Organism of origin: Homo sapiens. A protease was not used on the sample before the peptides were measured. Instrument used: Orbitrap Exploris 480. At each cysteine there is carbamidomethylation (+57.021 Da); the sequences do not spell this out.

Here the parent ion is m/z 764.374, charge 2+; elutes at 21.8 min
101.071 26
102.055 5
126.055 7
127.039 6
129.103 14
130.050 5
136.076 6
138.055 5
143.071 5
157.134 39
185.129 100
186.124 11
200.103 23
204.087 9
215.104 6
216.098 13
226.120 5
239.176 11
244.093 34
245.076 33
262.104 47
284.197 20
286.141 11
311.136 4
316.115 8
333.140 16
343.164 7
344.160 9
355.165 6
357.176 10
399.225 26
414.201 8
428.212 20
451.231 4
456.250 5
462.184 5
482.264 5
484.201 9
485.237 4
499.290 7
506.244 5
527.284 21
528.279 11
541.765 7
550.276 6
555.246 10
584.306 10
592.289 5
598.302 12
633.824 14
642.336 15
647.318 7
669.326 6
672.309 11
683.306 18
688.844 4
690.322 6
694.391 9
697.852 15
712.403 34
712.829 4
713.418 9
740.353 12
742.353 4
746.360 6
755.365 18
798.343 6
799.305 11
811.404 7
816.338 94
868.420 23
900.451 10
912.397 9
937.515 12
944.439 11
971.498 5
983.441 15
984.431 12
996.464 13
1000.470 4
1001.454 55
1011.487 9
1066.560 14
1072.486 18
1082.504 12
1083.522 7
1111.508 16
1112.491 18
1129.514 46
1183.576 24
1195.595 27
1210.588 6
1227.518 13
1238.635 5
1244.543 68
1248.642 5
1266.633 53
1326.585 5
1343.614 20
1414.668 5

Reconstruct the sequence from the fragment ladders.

The neutral mass calculated from the precursor m/z 764.374 and charge 2+ is 1526.733 Da.

Start at 19.018 (water plus a proton) and follow the y series from the C-terminus:
y2 262.104: +243.086 = tentatively D + Q, or E + N, or G + W, order unknown
y3 333.140: +71.036 = A
y4 462.184: +129.044 = E
y 816.338: +354.154 = a gap (residues unknown)
y 944.439: +128.101 = K
y 1001.454: +57.015 = G
y 1072.486: +71.032 = A
y 1129.514: +57.028 = G
y 1244.543: +115.029 = D
y 1343.614: +99.071 = V
y 1414.668: +71.054 = A
How far from the last y ion to MH+? 113.07 = L/I

b ladder, starting at 1.007 for a proton, read from the N-terminus:
b2 185.129: +184.122 = tentatively A + L/I, order unknown
b3 284.197: +99.068 = V
b4 399.225: +115.028 = D
b5 456.250: +57.025 = G
b6 527.284: +71.034 = A
b7 584.306: +57.022 = G
b8 712.403: +128.097 = K
b 937.515: +225.112 = tentatively P + Q, order unknown
b 1066.560: +129.045 = E
b 1195.595: +129.035 = E
b 1266.633: +71.038 = A
Final b -> MH+ less water: 243.10 = tentatively D + Q, or E + N, or G + W, order unknown

Reading, N- to C-terminus: LAVDGAGK[gap 225.112]EEA[gap 243.086] (unresolved stretches are given as masses). I and L are not distinguished.

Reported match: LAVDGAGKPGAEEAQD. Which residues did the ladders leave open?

225.112 = PGA (calculated 225.111)
243.086 = QD (calculated 243.086)
Peptide mass: 1526.721 Da (calculated).

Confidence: 0.99
Assigned peaks: 101.071 is imm Q | 102.055 is imm E | 157.134 is a2 | 185.129 is b2 | 186.124 is int GK | 200.103 is int AQ | 215.104 is int VD | 226.120 is int PGA | 244.093 is y2-H2O | 245.076 is y2-NH3 | 262.104 is y2 | 284.197 is b3 | 286.141 is int AVD | 316.115 is y3-NH3 | 333.140 is y3 | 343.164 is int AVDG | 355.165 is int PGAE | 399.225 is b4 | 456.250 is b5 | 462.184 is y4 | 499.290 is a6 | 527.284 is b6 | 555.246 is int PGAEEA | 584.306 is b7 | 598.302 is b13++ | 633.824 is b14++ | 672.309 is y14++ | 688.844 is b15-H2O++ | 694.391 is b8-H2O | 697.852 is b15++ | 712.403 is b8 | 755.365 is p-H2O++ | 799.305 is y8-NH3 | 816.338 is y8 | 937.515 is b11 | 944.439 is y9 | 983.441 is y10-H2O | 984.431 is y10-NH3 | 1001.454 is y10 | 1066.560 is b12 | 1072.486 is y11 | 1111.508 is y12-H2O | 1112.491 is y12-NH3 | 1129.514 is y12 | 1195.595 is b13 | 1227.518 is y13-NH3 | 1238.635 is a14 | 1244.543 is y13 | 1248.642 is b14-H2O | 1266.633 is b14 | 1326.585 is y14-NH3 | 1343.614 is y14 | 1414.668 is y15